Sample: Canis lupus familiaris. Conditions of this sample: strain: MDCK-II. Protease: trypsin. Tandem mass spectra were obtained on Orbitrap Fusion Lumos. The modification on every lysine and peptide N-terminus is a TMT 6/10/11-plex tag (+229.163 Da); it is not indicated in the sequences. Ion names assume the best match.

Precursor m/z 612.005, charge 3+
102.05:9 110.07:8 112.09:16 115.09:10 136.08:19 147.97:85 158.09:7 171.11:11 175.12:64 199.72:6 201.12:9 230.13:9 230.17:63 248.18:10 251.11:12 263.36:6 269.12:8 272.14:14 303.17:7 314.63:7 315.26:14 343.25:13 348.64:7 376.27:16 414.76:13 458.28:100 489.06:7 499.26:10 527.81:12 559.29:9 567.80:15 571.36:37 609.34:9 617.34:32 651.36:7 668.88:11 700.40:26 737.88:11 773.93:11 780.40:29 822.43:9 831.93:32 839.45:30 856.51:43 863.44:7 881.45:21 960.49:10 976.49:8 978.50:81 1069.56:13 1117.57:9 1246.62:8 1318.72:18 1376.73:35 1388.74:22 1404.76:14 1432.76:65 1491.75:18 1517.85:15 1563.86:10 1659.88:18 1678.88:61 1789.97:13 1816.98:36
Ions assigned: y1 (175.12) | y5 (617.34) | y6 (780.40) | y7 (881.45) | y8 (978.50) | y9^2+ (567.80) | y11 (1376.73) | y12 (1491.75) | b1 (343.25) | b2 (458.28) | b3 (571.36) | b4 (700.40) | b5 (856.51) | b7^2+ (527.81) | b8^2+ (609.34) | b9 (1318.72) | b10 (1432.76) | b12 (1659.88) | y1-NH3 (158.09) | y2-NH3 (272.14) | y4-NH3 (499.26) | y7-H2O (863.44) | y8-H2O (960.49) | y9-NH3 (1117.57) | y9-NH3^2+ (559.29) | y10-NH3 (1246.62) | a1 (315.26) | a10 (1404.76) | imm(E) (102.05) | imm(R-NH3) (112.09) | imm(Y) (136.08) | whole tag (230.17)
Possible identities:
1. LDIERPTYTNLNR (confident)
Mods: only the fixed ones
Calculated monoisotopic mass: 1832.9948 Da
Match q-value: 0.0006